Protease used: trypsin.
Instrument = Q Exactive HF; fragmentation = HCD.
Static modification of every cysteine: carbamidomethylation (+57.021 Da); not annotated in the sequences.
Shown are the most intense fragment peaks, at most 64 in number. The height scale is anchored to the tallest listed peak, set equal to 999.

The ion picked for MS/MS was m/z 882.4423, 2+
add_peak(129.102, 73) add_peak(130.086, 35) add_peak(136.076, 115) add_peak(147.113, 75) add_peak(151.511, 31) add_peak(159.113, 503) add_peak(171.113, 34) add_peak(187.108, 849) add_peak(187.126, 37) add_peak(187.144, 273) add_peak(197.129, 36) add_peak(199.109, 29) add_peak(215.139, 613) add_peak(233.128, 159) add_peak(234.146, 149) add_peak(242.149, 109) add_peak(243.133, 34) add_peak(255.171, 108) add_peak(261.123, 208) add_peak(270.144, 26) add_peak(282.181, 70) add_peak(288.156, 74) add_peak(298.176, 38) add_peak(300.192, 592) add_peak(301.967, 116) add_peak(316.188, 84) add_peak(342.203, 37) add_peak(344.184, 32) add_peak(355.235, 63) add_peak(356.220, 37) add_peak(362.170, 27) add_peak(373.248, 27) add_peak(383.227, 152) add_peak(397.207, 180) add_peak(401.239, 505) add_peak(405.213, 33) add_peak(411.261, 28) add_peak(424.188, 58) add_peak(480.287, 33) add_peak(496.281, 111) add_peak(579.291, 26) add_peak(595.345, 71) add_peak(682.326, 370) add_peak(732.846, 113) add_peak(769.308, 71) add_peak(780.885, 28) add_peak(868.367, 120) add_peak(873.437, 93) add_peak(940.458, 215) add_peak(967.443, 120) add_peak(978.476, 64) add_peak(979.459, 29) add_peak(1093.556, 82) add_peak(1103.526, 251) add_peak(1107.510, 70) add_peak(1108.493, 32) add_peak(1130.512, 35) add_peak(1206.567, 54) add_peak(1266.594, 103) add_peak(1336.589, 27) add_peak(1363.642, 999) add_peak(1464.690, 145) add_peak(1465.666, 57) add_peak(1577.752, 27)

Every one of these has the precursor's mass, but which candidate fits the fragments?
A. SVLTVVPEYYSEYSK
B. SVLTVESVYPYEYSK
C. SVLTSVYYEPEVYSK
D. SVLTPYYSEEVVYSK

SVLTPYYSEEVVYSK, choice D.

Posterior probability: 99%
Ions assigned: {"129.102": "y1-18", "130.086": "y1-17", "136.076": "imm(Y)", "147.113": "y1", "159.113": "a2", "171.113": "internal TP-28", "187.108": "b2", "187.144": "internal LT-28", "197.129": "internal LT-18", "199.109": "internal TP", "215.139": "internal LT", "233.128": "internal PY-28", "234.146": "y2", "261.123": "internal PY", "282.181": "b3-18", "300.192": "b3", "362.170": "internal TPY", "383.227": "b4-18", "397.207": "y3", "401.239": "b4", "411.261": "internal VLTP", "424.188": "internal PYY", "480.287": "b5-18", "496.281": "y4", "595.345": "y5", "682.326": "y11^2+", "732.846": "y12^2+", "769.308": "internal PYYSEE", "780.885": "y13-17^2+", "873.437": "prec-18^2+", "940.458": "y8", "1103.526": "y9", "1266.594": "y10", "1363.642": "y11", "1464.690": "y12", "1577.752": "y13"}